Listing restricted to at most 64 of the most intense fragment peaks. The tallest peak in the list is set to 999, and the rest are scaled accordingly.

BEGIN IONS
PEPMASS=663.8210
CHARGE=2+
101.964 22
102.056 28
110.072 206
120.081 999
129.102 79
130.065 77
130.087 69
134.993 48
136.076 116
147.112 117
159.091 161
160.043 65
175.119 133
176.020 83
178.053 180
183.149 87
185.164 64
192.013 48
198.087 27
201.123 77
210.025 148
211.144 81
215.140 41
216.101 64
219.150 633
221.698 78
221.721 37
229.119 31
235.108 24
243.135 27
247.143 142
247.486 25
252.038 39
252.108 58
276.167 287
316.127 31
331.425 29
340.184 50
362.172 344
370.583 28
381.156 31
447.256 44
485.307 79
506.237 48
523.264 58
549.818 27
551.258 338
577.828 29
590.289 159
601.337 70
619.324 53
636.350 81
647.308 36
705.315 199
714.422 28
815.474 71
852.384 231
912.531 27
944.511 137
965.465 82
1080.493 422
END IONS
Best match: FVDLFDAQDTR
Probability: 0.99
Mods: none
Elemental formula: C59H87N15O20
Calculated mass: 1325.6252 Da
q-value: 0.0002
Precursor neutral mass: 1325.627 Da
Order not fixed by the main ion series: F1-V2, A7-D9
Peaks accounted for:
120.081,imm. F
175.119,y1
201.123,int. DL-CO
219.150,a2
229.119,int. DL
247.143,b2
276.167,y2
362.172,b3
590.289,y5
705.315,y6
852.384,y7
965.465,y8
1080.493,y9

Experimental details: Digestion: trypsin. Acquisition instrument: Orbitrap Fusion. Processing: isotope clusters collapsed and converted to charge 1; other peaks left as measured.